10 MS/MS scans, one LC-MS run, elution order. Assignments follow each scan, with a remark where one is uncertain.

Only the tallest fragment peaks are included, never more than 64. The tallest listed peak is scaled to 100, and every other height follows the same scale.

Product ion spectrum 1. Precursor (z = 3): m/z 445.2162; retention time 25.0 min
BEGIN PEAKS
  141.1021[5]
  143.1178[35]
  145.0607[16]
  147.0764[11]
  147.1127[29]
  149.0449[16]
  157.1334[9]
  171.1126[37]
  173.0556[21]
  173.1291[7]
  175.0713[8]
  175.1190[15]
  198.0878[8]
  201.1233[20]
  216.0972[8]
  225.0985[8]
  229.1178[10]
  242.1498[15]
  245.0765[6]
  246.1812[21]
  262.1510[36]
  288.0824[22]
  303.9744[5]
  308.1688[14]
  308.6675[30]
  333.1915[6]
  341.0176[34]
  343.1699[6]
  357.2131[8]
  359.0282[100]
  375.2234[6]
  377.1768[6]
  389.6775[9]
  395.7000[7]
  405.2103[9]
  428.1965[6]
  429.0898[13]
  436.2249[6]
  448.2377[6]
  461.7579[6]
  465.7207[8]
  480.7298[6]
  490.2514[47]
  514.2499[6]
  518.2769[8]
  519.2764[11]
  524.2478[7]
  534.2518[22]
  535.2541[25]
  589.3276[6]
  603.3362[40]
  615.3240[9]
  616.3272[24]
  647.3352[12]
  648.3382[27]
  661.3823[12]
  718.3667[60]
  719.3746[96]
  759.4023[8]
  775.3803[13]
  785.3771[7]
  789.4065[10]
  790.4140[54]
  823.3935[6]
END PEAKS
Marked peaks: y(1) = 175.12; y(2) = 262.15; y(3) = 333.19; y(5) = 535.25; y(6) = 648.34; y(7) = 719.37; y(8) = 790.41; y(8)++ = 395.70; b(2) = 229.12; a(2) = 201.12
Possible peptides:
1. LDEANAALDSASR as its M+1 isotope - moderate
2. LDEAN[Deamidated]AALDSASR - very low
Source protein: Thyroid hormone receptor interactor 11 (TRIP11, A0A3Q1MQ84); Species: Bos taurus

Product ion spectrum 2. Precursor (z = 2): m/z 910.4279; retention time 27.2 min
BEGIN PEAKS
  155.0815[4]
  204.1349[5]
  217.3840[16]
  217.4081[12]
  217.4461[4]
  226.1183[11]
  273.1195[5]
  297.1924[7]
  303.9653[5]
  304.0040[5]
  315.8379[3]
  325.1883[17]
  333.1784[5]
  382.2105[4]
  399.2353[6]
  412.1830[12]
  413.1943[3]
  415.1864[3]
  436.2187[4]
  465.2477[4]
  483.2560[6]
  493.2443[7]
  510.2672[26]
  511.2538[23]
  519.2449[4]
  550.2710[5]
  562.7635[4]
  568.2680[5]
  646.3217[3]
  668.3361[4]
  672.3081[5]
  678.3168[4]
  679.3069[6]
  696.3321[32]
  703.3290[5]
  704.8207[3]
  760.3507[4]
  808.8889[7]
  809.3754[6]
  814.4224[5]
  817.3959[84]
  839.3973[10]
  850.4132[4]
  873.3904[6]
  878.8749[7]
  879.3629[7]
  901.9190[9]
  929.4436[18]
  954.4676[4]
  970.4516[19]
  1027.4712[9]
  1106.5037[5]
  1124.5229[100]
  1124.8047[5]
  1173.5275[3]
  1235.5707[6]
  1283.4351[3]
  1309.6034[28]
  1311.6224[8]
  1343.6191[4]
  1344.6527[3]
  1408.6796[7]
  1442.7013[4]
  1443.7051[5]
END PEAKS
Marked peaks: y(2) = 204.13; y(3) = 333.18; y(5) = 519.24; y(7) = 703.33; y(8) = 760.35; y(9) = 873.39; y(10) = 970.45; y(11) = 1027.47; y(12) = 1124.52; y(12)++ = 562.76; y(14) = 1309.60; y(15) = 1408.68; y(18)++ = 817.40; b(5) = 412.18; b(6) = 511.25; b(7) = 568.27; b(8) = 696.33; b(10) = 850.41; y(12)-H2O = 1106.50; y(13)-NH3 = 1235.57; y(18)-NH3++ = 808.89; b(6)-H2O = 493.24; b(7)-H2O = 550.27; b(8)-H2O = 678.32; b(8)-NH3 = 679.31; b(11)-H2O = 929.44; a(6) = 483.26; a(8) = 668.34; precursor-NH3++ = 901.92; internal-PG = 155.08; internal-QP = 226.12; internal-PGAV = 325.19; internal-VGQP = 382.21; internal-PGAVGQ = 510.27
Possible peptides:
1. GEPGAVGQPGPP[Oxidation]GPSGEEGK - moderate

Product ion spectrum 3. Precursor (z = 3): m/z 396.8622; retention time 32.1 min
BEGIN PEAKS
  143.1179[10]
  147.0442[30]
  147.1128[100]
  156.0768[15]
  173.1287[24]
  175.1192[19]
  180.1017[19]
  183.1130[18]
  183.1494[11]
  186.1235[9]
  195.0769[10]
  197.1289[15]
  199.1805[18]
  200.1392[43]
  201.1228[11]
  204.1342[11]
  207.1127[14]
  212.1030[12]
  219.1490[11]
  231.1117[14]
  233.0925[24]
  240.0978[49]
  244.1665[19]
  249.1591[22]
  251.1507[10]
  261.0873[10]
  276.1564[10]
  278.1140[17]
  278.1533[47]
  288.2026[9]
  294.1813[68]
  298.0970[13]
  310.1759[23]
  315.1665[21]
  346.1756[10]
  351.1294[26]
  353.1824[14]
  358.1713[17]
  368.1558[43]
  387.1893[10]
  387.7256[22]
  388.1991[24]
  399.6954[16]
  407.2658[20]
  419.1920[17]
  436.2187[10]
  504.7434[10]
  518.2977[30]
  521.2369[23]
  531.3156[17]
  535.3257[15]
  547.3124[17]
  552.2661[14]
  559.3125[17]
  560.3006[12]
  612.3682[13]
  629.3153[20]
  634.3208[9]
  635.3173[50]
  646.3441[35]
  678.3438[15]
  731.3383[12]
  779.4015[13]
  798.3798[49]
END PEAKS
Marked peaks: y(1) = 147.11; y(2) = 278.15; y(5) = 635.32; y(6) = 798.38; y(6)++ = 399.70; b(2) = 278.11; y(8)-NH3++ = 504.74; b(2)-NH3 = 261.09; internal-GK[Carbamidomethyl]D = 358.17; internal-YGK[Carbamidomethyl]D = 521.24
Possible peptides:
1. YNLYGK[Carbamidomethyl]DMK - moderate

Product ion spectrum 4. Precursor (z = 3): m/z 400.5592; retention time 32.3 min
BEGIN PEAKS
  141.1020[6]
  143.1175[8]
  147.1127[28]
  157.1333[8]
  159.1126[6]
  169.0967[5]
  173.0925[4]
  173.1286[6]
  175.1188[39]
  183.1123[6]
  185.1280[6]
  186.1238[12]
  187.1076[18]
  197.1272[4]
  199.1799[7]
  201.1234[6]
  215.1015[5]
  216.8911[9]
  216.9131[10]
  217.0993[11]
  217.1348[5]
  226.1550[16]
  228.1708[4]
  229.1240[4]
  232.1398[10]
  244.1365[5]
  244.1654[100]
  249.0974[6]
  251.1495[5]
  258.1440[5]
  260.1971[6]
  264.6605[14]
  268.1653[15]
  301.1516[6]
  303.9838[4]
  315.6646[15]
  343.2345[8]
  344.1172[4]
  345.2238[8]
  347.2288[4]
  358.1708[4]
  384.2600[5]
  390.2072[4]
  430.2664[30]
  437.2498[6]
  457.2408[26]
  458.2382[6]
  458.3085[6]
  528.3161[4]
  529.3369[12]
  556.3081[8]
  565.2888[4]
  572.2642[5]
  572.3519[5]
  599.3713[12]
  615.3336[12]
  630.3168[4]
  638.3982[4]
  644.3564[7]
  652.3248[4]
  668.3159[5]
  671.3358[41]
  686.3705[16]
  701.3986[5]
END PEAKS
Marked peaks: y(1) = 147.11; y(2) = 244.17; y(3) = 343.23; y(4) = 430.27; y(5) = 529.34; y(6) = 644.36; y(9)++ = 458.24; b(4) = 457.24; b(4)++ = 229.12; b(5) = 556.31; b(6) = 671.34; y(2)-H2O = 226.16; b(2)-NH3 = 268.17; a(5) = 528.32; internal-VS-CO = 159.11; internal-VS-H2O = 169.10; internal-VS = 187.11; internal-VP = 197.13; internal-DV = 215.10; internal-K[Carbamidomethyl]GD = 358.17
Possible peptides:
1. VK[Carbamidomethyl]GDVDVSVPK - moderate

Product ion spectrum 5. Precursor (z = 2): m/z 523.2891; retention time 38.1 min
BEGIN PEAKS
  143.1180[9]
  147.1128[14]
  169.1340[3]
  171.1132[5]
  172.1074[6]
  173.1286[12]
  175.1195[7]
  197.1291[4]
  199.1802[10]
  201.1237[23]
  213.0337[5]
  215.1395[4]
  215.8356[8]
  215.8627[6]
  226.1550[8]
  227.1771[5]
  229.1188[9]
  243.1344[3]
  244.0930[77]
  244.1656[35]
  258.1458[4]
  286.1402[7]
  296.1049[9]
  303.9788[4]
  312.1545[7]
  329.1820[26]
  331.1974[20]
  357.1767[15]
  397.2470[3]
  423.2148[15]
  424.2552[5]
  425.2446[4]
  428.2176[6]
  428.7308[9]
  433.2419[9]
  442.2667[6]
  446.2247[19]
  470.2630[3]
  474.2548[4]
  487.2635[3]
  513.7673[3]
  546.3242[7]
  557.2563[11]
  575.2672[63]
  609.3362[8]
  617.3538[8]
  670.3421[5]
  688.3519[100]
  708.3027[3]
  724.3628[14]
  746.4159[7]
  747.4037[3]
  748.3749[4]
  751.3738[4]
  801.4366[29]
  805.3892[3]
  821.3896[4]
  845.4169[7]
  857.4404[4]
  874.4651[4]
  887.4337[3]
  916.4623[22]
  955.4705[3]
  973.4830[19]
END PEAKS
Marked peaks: y(1) = 147.11; y(5) = 433.24; y(6) = 546.32; y(7) = 617.35; y(8) = 746.42; y(9) = 874.47; b(2) = 171.11; b(4) = 428.22; y(9)-NH3 = 857.44; y(9)-H2O++ = 428.73; a(2) = 143.12
Possible peptides:
1. GLQEALGAGTK as its M+1 isotope - high
PTMs: none; Calculated mass: 1043.5611 Da; Backbone bonds with an ion: 6 of 10; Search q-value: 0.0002; Source protein: A-kinase anchoring protein 13 (AKAP13, A0A3Q1MRE3); Species: Bos taurus; Order taken from the database: G1-L2, G7-T10

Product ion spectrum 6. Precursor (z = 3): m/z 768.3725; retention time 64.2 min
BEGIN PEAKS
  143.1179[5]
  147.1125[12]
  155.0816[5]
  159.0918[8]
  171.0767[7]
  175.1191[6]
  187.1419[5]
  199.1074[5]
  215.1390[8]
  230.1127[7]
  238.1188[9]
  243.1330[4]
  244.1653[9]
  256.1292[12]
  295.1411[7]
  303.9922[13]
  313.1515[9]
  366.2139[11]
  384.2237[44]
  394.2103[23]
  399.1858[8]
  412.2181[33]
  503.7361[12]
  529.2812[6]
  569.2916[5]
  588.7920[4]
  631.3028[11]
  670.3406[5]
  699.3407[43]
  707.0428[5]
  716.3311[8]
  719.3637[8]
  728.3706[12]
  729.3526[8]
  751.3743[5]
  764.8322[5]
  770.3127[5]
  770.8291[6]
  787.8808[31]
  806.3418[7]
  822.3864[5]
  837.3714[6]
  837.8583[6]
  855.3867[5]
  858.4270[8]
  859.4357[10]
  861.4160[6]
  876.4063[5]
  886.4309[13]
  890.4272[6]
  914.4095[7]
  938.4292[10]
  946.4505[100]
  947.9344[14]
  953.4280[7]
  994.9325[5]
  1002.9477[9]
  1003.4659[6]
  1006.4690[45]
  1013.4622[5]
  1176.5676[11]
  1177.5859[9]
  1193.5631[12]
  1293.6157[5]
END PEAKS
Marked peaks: y(1) = 175.12; y(7) = 699.34; y(10) = 1006.47; y(10)++ = 503.74; y(12) = 1176.57; y(12)++ = 588.79; y(16)++ = 787.88; y(17)++ = 861.42; y(19)++ = 946.45; b(2) = 155.08; b(3) = 256.13; b(4) = 313.15; b(5) = 412.22; b(8) = 729.35; b(3)-H2O = 238.12; b(4)-H2O = 295.14; b(5)-H2O = 394.21; a(5) = 384.22; internal-P[Oxidation]G = 171.08; internal-PT = 199.11; internal-P[Oxidation]GLD = 399.19; internal-P[Oxidation]GLDGI = 569.29
Possible peptides:
1. GPTGVP[Oxidation]GFP[Oxidation]GLDGIP[Oxidation]GHP[Oxidation]GPP[Oxidation]GSR - very low

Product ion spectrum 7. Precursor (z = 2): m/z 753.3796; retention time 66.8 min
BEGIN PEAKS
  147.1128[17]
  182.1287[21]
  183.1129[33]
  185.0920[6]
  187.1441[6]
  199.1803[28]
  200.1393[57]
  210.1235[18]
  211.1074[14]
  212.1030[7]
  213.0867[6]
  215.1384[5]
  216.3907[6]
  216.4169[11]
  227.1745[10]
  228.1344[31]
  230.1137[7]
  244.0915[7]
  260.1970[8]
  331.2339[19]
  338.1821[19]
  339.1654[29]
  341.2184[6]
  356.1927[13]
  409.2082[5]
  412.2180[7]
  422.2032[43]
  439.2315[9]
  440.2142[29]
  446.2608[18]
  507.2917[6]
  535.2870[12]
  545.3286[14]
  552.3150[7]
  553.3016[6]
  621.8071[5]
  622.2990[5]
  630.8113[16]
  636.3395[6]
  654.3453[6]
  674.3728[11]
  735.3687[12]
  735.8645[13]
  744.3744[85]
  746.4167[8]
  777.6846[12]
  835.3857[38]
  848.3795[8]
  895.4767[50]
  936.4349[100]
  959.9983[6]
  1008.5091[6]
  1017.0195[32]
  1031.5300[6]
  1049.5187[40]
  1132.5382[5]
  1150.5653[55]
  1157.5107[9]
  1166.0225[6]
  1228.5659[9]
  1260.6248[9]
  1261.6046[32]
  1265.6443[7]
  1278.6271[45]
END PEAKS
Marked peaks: -
Possible peptides: no peptide assigned

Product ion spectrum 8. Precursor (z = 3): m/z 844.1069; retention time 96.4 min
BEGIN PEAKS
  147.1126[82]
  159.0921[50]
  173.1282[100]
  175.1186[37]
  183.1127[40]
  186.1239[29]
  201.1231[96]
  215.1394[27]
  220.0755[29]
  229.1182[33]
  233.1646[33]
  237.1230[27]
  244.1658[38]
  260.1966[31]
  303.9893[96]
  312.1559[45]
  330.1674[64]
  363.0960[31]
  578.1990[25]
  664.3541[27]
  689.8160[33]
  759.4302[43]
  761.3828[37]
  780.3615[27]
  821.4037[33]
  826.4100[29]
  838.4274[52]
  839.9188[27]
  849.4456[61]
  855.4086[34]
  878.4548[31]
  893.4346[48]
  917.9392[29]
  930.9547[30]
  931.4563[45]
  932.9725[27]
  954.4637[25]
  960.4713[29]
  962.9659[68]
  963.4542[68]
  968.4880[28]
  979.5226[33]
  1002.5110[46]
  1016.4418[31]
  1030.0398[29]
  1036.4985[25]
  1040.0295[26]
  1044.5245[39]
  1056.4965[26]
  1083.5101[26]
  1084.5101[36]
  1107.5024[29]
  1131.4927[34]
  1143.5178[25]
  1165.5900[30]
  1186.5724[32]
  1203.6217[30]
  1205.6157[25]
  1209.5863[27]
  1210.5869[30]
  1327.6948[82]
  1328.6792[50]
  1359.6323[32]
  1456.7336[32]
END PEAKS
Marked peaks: y(1) = 147.11; y(2) = 260.20; y(7) = 759.43; y(9) = 1002.51; y(12) = 1327.69; y(12)++ = 664.35; y(13) = 1456.73; y(18)++ = 1044.52; y(20)++ = 1165.59; b(2) = 201.12; b(3) = 330.17; b(10) = 1203.62; b(2)-H2O = 183.11; b(3)-H2O = 312.16; a(2) = 173.13; precursor-NH3+++ = 838.43
Possible peptides:
1. ISELDAFLK[Carbamidomethyl]EPDLNEANLSNLK - very low

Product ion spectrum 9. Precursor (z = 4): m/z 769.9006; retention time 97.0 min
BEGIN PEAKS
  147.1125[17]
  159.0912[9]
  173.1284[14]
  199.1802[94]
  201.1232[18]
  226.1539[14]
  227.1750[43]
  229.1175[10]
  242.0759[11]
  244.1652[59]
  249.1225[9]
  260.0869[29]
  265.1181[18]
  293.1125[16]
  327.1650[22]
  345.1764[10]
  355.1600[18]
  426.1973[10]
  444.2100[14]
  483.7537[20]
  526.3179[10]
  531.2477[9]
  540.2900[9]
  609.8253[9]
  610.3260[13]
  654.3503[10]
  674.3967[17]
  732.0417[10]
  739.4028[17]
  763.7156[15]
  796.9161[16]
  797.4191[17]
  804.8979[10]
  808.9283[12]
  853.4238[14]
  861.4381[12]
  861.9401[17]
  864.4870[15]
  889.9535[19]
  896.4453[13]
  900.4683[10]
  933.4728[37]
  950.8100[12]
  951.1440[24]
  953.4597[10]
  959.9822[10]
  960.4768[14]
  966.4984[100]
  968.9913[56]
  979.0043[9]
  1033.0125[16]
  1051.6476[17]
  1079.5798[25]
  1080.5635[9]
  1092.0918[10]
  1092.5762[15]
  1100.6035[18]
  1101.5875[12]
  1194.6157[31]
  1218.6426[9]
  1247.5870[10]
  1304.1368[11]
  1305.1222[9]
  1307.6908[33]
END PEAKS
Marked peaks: y(1) = 147.11; y(8) = 966.50; y(8)++ = 483.75; y(9) = 1079.58; y(9)++ = 540.29; y(10) = 1194.62; y(11) = 1307.69; y(11)++ = 654.35; y(13)++ = 739.40; y(14)++ = 796.92; y(15)++ = 889.95; y(16)++ = 933.47; y(17)++ = 968.99; y(17)-H2O++ = 959.98; y(17)-NH3++ = 960.48; internal-GDS-H2O = 242.08; internal-GDS = 260.09; internal-PEQ = 355.16; immonium W = 159.09; y(14)++ isotope = 797.42
Possible peptides:
1. IALN[Deamidated]VAGKGDSLASWDGILDLPEQNTIHK - moderate
2. IALNVAGKGDSLASWDGILDLPEQNTIHK as its M+1 isotope - very low
Source protein: TBC1 domain family member 23 (TBC1D23, A0AAA9SG84); Species: Bos taurus

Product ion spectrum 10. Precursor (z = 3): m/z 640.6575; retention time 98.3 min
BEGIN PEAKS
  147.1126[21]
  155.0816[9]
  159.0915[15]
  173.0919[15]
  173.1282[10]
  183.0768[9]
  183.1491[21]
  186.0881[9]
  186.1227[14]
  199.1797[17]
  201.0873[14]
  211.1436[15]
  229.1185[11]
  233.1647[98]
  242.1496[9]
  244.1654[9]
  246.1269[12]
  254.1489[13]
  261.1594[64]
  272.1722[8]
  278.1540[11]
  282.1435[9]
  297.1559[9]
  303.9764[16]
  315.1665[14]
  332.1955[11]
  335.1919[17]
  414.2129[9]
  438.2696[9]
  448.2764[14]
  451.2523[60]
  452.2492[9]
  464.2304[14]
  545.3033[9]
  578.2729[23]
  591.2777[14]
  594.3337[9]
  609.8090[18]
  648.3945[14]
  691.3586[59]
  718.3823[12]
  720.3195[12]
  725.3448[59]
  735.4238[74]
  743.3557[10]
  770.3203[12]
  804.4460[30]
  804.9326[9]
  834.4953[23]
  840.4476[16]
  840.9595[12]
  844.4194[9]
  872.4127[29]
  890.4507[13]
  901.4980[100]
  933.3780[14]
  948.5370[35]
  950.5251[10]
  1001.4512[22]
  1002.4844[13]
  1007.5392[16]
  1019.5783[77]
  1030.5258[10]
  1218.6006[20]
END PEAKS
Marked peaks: y(1) = 147.11; y(2) = 278.15; y(3) = 464.23; y(4) = 578.27; y(5) = 691.36; y(6) = 804.45; y(7) = 901.50; y(7)++ = 451.25; y(8) = 1030.53; b(2) = 201.09; b(6) = 743.36; b(2)-H2O = 183.08; b(3)-H2O = 282.14; b(6)-H2O = 725.34; b(7)-H2O = 872.41; b(8)-H2O = 1001.45; a(2) = 173.09; internal-LNW = 414.21; internal-PLLN = 438.27; internal-EK[Carbamidomethyl]EF = 591.28; immonium W = 159.09
Possible peptides:
1. EAVEK[Carbamidomethyl]EFEPLLNWMK - moderate

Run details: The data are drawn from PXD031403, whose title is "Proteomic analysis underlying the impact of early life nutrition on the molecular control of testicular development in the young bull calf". The sample analysed here came from Bos taurus. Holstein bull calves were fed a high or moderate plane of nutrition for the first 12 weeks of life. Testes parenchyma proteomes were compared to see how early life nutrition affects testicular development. Proteins were cut into peptides with trypsin. Instrument = Q Exactive; fragmentation = HCD.